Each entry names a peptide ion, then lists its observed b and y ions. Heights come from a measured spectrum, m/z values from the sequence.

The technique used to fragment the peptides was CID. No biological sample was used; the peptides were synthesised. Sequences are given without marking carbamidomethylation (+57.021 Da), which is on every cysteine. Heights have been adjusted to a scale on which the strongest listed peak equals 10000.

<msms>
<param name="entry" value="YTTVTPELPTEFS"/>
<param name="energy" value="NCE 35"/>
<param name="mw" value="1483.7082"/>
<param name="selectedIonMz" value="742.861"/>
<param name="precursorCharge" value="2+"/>
<ms2>
<pt m_z="253.118" abundance="558" label="y2"/>
<pt m_z="265.118" abundance="353" label="b2"/>
<pt m_z="366.166" abundance="259" label="b3"/>
<pt m_z="382.161" abundance="43" label="y3"/>
<pt m_z="465.234" abundance="1638" label="b4"/>
<pt m_z="483.209" abundance="54" label="y4"/>
<pt m_z="566.282" abundance="5552" label="b5"/>
<pt m_z="580.261" abundance="1862" label="y5"/>
<pt m_z="663.335" abundance="587" label="b6"/>
<pt m_z="693.345" abundance="1621" label="y6"/>
<pt m_z="792.377" abundance="1947" label="b7"/>
<pt m_z="822.388" abundance="204" label="y7"/>
<pt m_z="905.461" abundance="2854" label="b8"/>
<pt m_z="919.441" abundance="10000" label="y8"/>
<pt m_z="1002.514" abundance="1871" label="b9"/>
<pt m_z="1020.488" abundance="3987" label="y9"/>
<pt m_z="1103.562" abundance="113" label="b10"/>
<pt m_z="1119.557" abundance="132" label="y10"/>
<pt m_z="1220.604" abundance="328" label="y11"/>
<pt m_z="1232.604" abundance="1222" label="b11"/>
<pt m_z="1321.652" abundance="49" label="y12"/>
<pt m_z="1379.673" abundance="21" label="b12"/>
</ms2>
</msms>

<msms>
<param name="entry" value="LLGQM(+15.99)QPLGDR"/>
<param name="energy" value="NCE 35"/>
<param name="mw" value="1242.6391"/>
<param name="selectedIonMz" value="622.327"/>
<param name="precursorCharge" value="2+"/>
<ms2>
<pt m_z="175.119" abundance="109" label="y1"/>
<pt m_z="227.175" abundance="1053" label="b2"/>
<pt m_z="279.156" abundance="18" label="y5^2"/>
<pt m_z="284.197" abundance="226" label="b3"/>
<pt m_z="290.146" abundance="375" label="y2"/>
<pt m_z="343.185" abundance="45" label="y6^2"/>
<pt m_z="347.167" abundance="2817" label="y3"/>
<pt m_z="412.255" abundance="533" label="b4"/>
<pt m_z="416.703" abundance="857" label="y7^2"/>
<pt m_z="460.251" abundance="594" label="y4"/>
<pt m_z="480.732" abundance="723" label="y8^2"/>
<pt m_z="509.243" abundance="9126" label="y9^2"/>
<pt m_z="557.304" abundance="10000" label="y5"/>
<pt m_z="559.291" abundance="1228" label="b5"/>
<pt m_z="565.785" abundance="4048" label="y10^2"/>
<pt m_z="685.363" abundance="3562" label="y6"/>
<pt m_z="687.349" abundance="2218" label="b6"/>
<pt m_z="784.402" abundance="382" label="b7"/>
<pt m_z="832.398" abundance="4600" label="y7"/>
<pt m_z="897.486" abundance="1548" label="b8"/>
<pt m_z="954.508" abundance="393" label="b9"/>
<pt m_z="960.457" abundance="404" label="y8"/>
<pt m_z="1017.478" abundance="6714" label="y9"/>
<pt m_z="1069.535" abundance="913" label="b10"/>
<pt m_z="1130.562" abundance="86" label="y10"/>
</ms2>
</msms>

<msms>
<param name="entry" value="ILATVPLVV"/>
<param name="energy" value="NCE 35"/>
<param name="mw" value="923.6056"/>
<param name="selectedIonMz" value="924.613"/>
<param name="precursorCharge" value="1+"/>
<ms2>
<pt m_z="298.213" abundance="45" label="b3"/>
<pt m_z="330.239" abundance="30" label="y3"/>
<pt m_z="399.260" abundance="53" label="b4"/>
<pt m_z="427.292" abundance="10000" label="y4"/>
<pt m_z="498.329" abundance="2098" label="b5"/>
<pt m_z="526.360" abundance="363" label="y5"/>
<pt m_z="595.381" abundance="180" label="b6"/>
<pt m_z="627.408" abundance="497" label="y6"/>
<pt m_z="698.445" abundance="335" label="y7"/>
<pt m_z="708.465" abundance="1060" label="b7"/>
<pt m_z="807.534" abundance="2017" label="b8"/>
<pt m_z="811.529" abundance="10" label="y8"/>
</ms2>
</msms>

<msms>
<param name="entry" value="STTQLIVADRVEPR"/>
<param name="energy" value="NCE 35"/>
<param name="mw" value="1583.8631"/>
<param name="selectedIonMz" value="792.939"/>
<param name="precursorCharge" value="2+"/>
<ms2>
<pt m_z="272.172" abundance="4578" label="y2"/>
<pt m_z="401.214" abundance="422" label="y3"/>
<pt m_z="418.193" abundance="266" label="b4"/>
<pt m_z="421.728" abundance="27" label="y7^2"/>
<pt m_z="471.262" abundance="183" label="y8^2"/>
<pt m_z="500.283" abundance="667" label="y4"/>
<pt m_z="531.277" abundance="559" label="b5"/>
<pt m_z="584.346" abundance="425" label="y10^2"/>
<pt m_z="644.361" abundance="435" label="b6"/>
<pt m_z="648.375" abundance="233" label="y11^2"/>
<pt m_z="656.384" abundance="4753" label="y5"/>
<pt m_z="657.357" abundance="991" label="b12^2"/>
<pt m_z="743.430" abundance="1006" label="b7"/>
<pt m_z="749.423" abundance="1793" label="y13^2"/>
<pt m_z="771.411" abundance="3306" label="y6"/>
<pt m_z="814.467" abundance="225" label="b8"/>
<pt m_z="842.448" abundance="274" label="y7"/>
<pt m_z="929.494" abundance="366" label="b9"/>
<pt m_z="941.516" abundance="285" label="y8"/>
<pt m_z="1054.600" abundance="188" label="y9"/>
<pt m_z="1085.595" abundance="237" label="b10"/>
<pt m_z="1167.684" abundance="141" label="y10"/>
<pt m_z="1184.663" abundance="420" label="b11"/>
<pt m_z="1295.743" abundance="217" label="y11"/>
<pt m_z="1313.706" abundance="10000" label="b12"/>
<pt m_z="1410.759" abundance="760" label="b13"/>
</ms2>
</msms>

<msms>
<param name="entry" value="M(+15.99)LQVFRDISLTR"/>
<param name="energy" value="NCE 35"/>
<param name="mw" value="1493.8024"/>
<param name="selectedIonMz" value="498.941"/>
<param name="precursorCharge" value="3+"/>
<ms2>
<pt m_z="175.119" abundance="229" label="y1"/>
<pt m_z="195.129" abundance="36" label="y3^2"/>
<pt m_z="238.645" abundance="122" label="y4^2"/>
<pt m_z="261.127" abundance="2039" label="b2"/>
<pt m_z="276.167" abundance="451" label="y2"/>
<pt m_z="295.187" abundance="64" label="y5^2"/>
<pt m_z="389.185" abundance="2622" label="b3"/>
<pt m_z="389.251" abundance="2622" label="y3"/>
<pt m_z="396.215" abundance="837" label="b6^2"/>
<pt m_z="430.751" abundance="1631" label="y7^2"/>
<pt m_z="453.729" abundance="2500" label="b7^2"/>
<pt m_z="476.283" abundance="6123" label="y4"/>
<pt m_z="488.254" abundance="1469" label="b4"/>
<pt m_z="504.285" abundance="1283" label="y8^2"/>
<pt m_z="510.271" abundance="780" label="b8^2"/>
<pt m_z="553.787" abundance="7974" label="b9^2"/>
<pt m_z="553.819" abundance="7974" label="y9^2"/>
<pt m_z="589.367" abundance="543" label="y5"/>
<pt m_z="610.329" abundance="279" label="b10^2"/>
<pt m_z="617.849" abundance="10000" label="y10^2"/>
<pt m_z="635.322" abundance="432" label="b5"/>
<pt m_z="660.853" abundance="172" label="b11^2"/>
<pt m_z="674.391" abundance="2058" label="y11^2"/>
<pt m_z="704.394" abundance="710" label="y6"/>
<pt m_z="791.423" abundance="120" label="b6"/>
<pt m_z="860.495" abundance="3" label="y7"/>
<pt m_z="906.450" abundance="470" label="b7"/>
<pt m_z="1007.563" abundance="18" label="y8"/>
<pt m_z="1019.534" abundance="77" label="b8"/>
<pt m_z="1106.566" abundance="19" label="b9"/>
<pt m_z="1106.632" abundance="19" label="y9"/>
</ms2>
</msms>

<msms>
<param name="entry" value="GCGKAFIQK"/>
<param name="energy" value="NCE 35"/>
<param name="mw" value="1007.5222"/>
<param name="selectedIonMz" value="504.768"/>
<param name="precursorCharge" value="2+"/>
<ms2>
<pt m_z="147.113" abundance="804" label="y1"/>
<pt m_z="202.092" abundance="591" label="b4^2"/>
<pt m_z="218.059" abundance="1434" label="b2"/>
<pt m_z="268.166" abundance="114" label="y4^2"/>
<pt m_z="275.081" abundance="1765" label="b3"/>
<pt m_z="275.171" abundance="1765" label="y2"/>
<pt m_z="311.144" abundance="1157" label="b6^2"/>
<pt m_z="367.686" abundance="1610" label="b7^2"/>
<pt m_z="367.732" abundance="1610" label="y6^2"/>
<pt m_z="388.255" abundance="1796" label="y3"/>
<pt m_z="396.242" abundance="3655" label="y7^2"/>
<pt m_z="403.176" abundance="1224" label="b4"/>
<pt m_z="431.716" abundance="1182" label="b8^2"/>
<pt m_z="474.213" abundance="2856" label="b5"/>
<pt m_z="476.258" abundance="4019" label="y8^2"/>
<pt m_z="535.324" abundance="1934" label="y4"/>
<pt m_z="606.361" abundance="5635" label="y5"/>
<pt m_z="621.281" abundance="2155" label="b6"/>
<pt m_z="734.365" abundance="6348" label="b7"/>
<pt m_z="734.456" abundance="6348" label="y6"/>
<pt m_z="791.477" abundance="10000" label="y7"/>
<pt m_z="862.424" abundance="5225" label="b8"/>
</ms2>
</msms>

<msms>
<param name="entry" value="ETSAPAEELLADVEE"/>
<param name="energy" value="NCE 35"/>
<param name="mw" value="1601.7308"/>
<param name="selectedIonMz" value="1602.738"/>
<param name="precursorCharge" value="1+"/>
<ms2>
<pt m_z="557.257" abundance="242" label="b6"/>
<pt m_z="562.235" abundance="143" label="y5"/>
<pt m_z="675.320" abundance="133" label="y6"/>
<pt m_z="686.299" abundance="254" label="b7"/>
<pt m_z="788.404" abundance="726" label="y7"/>
<pt m_z="815.342" abundance="563" label="b8"/>
<pt m_z="917.446" abundance="685" label="y8"/>
<pt m_z="928.426" abundance="1544" label="b9"/>
<pt m_z="1041.510" abundance="2734" label="b10"/>
<pt m_z="1046.489" abundance="579" label="y9"/>
<pt m_z="1112.547" abundance="3286" label="b11"/>
<pt m_z="1214.579" abundance="7524" label="y11"/>
<pt m_z="1227.574" abundance="6729" label="b12"/>
<pt m_z="1285.616" abundance="1559" label="y12"/>
<pt m_z="1326.642" abundance="10000" label="b13"/>
<pt m_z="1372.648" abundance="685" label="y13"/>
<pt m_z="1455.685" abundance="7603" label="b14"/>
<pt m_z="1473.696" abundance="107" label="y14"/>
</ms2>
</msms>